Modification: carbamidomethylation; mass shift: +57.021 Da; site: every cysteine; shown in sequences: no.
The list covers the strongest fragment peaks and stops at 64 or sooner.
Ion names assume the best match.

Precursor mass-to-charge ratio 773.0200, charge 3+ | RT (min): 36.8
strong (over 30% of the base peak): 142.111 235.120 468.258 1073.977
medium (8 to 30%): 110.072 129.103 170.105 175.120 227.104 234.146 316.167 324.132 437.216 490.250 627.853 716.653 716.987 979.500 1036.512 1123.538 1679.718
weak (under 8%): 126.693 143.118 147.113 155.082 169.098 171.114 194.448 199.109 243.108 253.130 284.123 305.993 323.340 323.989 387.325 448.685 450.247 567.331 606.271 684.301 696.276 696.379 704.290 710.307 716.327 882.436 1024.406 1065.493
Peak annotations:
110.072	Imm-H
129.103	y1-H2O
147.113	y1
234.146	y2
284.123	internal PEG
450.247	y4-H2O
468.258	y4
490.250	y9 2+
567.331	y5
696.379	y6
882.436	y8
979.500	y9
1036.512	y10
1065.493	b10
1123.538	y11
Possible sequences:
1) IPEGTCHAAQESGPGEEVPHSK [0.90]
Monoisotopic mass: 2316.0441 Da | Share of listed intensity explained: 40% | Cleavages seen: 10 of 21 | Organism: Homo sapiens | Neutral mass: 2316.038 Da | Order not shown by the fragments: I1-Q10, G15-E16, P19-H20

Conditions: The sample originates from Homo sapiens. MS2 fragmentation method: HCD.